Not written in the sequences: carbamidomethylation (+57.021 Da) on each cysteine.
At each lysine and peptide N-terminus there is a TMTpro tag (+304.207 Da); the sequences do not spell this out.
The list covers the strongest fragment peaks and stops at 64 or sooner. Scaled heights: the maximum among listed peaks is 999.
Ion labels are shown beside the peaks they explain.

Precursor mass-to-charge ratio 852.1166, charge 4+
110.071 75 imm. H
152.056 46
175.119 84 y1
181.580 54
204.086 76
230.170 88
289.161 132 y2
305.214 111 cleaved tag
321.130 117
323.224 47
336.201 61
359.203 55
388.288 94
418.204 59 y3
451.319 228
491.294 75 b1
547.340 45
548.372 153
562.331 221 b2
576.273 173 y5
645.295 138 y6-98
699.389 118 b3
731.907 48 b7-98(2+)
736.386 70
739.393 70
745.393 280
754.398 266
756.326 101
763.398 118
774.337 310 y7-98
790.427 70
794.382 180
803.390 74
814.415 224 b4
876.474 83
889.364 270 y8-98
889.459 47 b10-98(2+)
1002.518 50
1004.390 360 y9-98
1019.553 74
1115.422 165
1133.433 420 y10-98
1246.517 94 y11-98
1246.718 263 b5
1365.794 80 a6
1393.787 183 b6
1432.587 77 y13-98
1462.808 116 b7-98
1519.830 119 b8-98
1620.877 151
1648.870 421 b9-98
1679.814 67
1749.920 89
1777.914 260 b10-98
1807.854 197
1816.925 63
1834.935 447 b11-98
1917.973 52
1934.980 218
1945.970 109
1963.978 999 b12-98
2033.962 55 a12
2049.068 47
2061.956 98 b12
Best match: WAHDKFS[Phospho]GEEGEIEDDES[Phospho]GTENR
Estimated confidence: secure
Modified residues: phosphorylation on S7 and phosphorylation on S18
Bonds covered: 11 of 22
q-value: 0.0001
Protein: Thyroid hormone receptor-associated protein 3 (Thrap3, Q569Z6)
Order not fixed by the main ion series: S7-E12, I13-S18, G19-T20

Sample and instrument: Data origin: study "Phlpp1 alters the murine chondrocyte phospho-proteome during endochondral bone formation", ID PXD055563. Species of origin: Mus musculus. Experimental condition: material: chondrocytes; extract: phosphopeptide enriched (Fe-NTA); fraction: 05. Protein digestion was performed with trypsin. What were the spectra measured on? Orbitrap Fusion Lumos.